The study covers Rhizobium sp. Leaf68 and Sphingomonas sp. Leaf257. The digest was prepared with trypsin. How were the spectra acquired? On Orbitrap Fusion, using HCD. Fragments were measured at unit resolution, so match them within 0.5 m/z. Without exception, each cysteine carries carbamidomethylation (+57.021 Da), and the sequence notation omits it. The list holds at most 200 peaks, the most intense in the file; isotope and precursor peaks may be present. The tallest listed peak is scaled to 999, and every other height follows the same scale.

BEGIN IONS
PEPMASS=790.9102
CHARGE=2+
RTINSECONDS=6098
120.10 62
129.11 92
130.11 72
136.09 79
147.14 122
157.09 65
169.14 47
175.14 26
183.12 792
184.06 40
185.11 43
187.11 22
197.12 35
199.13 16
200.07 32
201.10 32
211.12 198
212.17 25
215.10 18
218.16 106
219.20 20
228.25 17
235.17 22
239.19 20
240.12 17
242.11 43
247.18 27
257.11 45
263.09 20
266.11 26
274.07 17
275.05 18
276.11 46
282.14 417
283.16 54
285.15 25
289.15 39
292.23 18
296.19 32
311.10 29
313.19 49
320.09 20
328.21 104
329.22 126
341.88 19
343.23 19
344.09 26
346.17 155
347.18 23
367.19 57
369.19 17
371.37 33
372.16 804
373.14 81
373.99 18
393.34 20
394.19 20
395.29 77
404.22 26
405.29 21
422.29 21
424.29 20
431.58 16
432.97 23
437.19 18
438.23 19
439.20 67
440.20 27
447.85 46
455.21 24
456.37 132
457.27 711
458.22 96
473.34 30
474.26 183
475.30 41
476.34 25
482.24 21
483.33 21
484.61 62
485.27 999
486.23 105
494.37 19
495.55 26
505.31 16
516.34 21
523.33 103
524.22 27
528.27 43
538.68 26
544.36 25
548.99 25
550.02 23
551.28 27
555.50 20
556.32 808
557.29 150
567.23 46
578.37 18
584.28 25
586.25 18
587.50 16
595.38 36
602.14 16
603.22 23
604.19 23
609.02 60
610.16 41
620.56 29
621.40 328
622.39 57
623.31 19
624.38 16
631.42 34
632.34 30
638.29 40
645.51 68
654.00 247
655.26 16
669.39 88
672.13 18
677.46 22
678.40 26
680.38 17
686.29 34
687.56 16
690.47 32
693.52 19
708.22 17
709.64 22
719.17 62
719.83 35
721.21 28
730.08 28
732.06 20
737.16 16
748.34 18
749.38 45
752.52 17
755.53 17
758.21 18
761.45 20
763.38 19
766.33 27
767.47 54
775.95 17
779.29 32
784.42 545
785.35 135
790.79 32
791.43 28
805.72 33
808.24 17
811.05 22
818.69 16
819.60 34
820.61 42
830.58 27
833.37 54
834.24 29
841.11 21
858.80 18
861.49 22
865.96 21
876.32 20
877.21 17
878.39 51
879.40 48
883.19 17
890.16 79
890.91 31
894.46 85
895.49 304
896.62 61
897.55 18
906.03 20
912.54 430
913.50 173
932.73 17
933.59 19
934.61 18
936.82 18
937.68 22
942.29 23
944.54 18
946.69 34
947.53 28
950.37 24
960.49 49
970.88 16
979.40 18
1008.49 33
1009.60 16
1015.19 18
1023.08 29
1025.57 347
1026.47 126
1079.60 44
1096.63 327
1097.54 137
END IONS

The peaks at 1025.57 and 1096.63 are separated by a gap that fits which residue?
Gap: 71.06 | Match: alanine (A) | Residue mass: 71.04

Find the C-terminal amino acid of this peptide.
K, that is, lysine.

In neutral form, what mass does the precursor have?
1579.806 Da, from (m/z − 1.00728) × 2.

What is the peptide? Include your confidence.
#1 (-17.03)-QYPIALQYFQQAK - confident

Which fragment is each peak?
immonium F at 120.10, y1-H2O at 129.11, immonium Y at 136.09, y1 at 147.14, y2-NH3 at 201.10, y2 at 218.16, a2 at 247.18, b2-H2O at 257.11, y3-H2O at 328.21, y3-NH3 at 329.22, y3 at 346.17, b3 at 372.16, b3 M+1 at 373.14, y4-H2O at 456.37, y4 at 474.26, y4 M+1 at 475.30, b4 at 485.27, b4 M+1 at 486.23, a5 at 528.27, b5 at 556.32, b5 M+1 at 557.29, y5 at 621.40, y5 M+1 at 622.39, y11^2+ at 654.00, b6 at 669.39, y6 at 784.42, y6 M+1 at 785.35, y7-H2O at 894.46, y7-NH3 at 895.49, y7-NH3 M+1 at 896.62, y7 at 912.54, y7 M+1 at 913.50, b8 at 960.49, y8-NH3 at 1008.49, y8-NH3 M+1 at 1009.60, y8 at 1025.57, y8 M+1 at 1026.47, y9 at 1096.63, y9 M+1 at 1097.54

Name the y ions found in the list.
y1, y2, y3, y4, y5, y6, y7, y8, y9 and y11.